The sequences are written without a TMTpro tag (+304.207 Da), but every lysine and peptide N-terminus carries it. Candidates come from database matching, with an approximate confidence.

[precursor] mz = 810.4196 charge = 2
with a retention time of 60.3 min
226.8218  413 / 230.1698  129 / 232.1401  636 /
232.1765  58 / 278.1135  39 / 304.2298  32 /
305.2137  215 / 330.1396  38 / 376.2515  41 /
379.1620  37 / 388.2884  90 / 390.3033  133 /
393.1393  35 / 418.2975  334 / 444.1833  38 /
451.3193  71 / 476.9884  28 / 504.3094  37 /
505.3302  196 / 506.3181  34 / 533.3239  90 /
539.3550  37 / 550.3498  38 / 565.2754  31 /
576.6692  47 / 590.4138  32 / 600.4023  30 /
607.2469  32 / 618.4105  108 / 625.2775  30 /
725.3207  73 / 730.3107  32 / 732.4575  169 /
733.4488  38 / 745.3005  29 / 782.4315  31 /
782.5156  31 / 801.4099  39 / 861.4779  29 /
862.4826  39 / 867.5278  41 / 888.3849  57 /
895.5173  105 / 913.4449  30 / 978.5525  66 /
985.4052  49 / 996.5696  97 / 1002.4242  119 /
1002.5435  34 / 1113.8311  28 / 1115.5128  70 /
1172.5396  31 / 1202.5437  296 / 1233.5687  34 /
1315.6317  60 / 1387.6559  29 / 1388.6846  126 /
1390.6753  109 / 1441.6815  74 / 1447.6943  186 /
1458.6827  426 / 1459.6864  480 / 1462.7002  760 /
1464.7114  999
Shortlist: {"LSINYTYNDGR": "50%", "LSLNYTYNDGR": "50%"}
The I/L forms fit the peaks equally well.
Neutral mass: 1618.825 Da
Peak identities, assuming the first: y2 (232.14), whole tag (305.21), y3-NH3 (330.14), internal-NYT (379.16), a1 (390.30), internal-YND (393.14), b1 (418.30), y4-NH3 (444.18), b2 (505.33), a3 (590.41), b3-H2O (600.40), y5-NH3 (607.25), b3 (618.41), y6 (725.32), b4 (732.46), p-H2O 2+ (801.41), a5 (867.53), y7 (888.38), b5 (895.52), b6-H2O (978.55), y8-NH3 (985.41), b6 (996.57), y8 (1002.42), y9 (1115.51), y10 (1202.54)

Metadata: The enzyme used for digestion was trypsin. Instrument = Orbitrap Fusion Lumos.